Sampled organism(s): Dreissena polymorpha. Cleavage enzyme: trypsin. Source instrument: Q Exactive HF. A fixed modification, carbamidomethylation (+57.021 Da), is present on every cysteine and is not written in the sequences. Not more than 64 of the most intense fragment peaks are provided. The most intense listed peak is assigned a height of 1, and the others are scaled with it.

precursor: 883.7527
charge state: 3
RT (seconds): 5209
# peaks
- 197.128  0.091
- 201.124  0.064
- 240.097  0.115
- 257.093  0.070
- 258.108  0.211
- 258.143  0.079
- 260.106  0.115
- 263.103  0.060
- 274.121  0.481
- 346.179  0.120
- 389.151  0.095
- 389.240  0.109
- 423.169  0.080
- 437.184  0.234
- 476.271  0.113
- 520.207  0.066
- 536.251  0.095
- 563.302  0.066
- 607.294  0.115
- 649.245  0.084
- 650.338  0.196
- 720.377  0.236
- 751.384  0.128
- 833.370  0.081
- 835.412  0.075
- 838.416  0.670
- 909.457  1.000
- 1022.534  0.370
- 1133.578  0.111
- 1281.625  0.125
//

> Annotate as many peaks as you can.
389.240: y3 | 476.271: y4 | 563.302: y5 | 650.338: y6 | 751.384: y7 | 838.416: y8 | 909.457: y9 | 1022.534: y10 | 1281.625: y12 | 274.121: b2 | 437.184: b3 | 536.251: b4 | 607.294: b5 | 720.377: b6 | 835.412: b7 | 258.143: y2-H2O | 1133.578: y11-NH3 | 201.124: internal SL | 240.097: internal EQ-H2O | 258.108: internal EQ | 260.106: internal MQ | 263.103: internal DF | 389.151: internal QEM | 423.169: internal CYV | 520.207: internal DFEQ

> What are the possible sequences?
#1 LCYVALDFEQEMQIASTSSSLEK (almost certain)

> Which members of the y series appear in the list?
y3, y4, y5, y6, y7, y8, y9, y10 and y12.

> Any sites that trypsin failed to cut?
No missed sites.